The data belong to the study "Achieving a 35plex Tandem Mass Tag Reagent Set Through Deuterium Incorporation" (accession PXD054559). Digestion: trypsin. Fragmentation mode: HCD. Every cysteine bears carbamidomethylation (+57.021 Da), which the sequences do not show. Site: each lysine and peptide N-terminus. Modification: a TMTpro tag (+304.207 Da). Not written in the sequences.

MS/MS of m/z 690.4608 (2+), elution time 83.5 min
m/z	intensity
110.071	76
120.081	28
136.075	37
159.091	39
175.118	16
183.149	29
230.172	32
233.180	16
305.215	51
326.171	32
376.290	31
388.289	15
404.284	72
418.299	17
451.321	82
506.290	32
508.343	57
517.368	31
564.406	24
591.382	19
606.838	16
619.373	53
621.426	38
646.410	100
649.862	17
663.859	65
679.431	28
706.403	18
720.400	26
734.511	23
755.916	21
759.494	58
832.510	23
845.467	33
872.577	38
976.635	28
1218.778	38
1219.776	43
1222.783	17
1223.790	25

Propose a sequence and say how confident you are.
1) VLEILGK, 98%

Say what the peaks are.
305.215 = intact tag; 376.290 = a1; 404.284 = b1; 451.321 = y1; 508.343 = y2; 517.368 = b2; 621.426 = y3; 646.410 = b3; 734.511 = y4; 759.494 = b4; 872.577 = b5; 976.635 = y6

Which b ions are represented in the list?
b1, b2, b3, b4 and b5.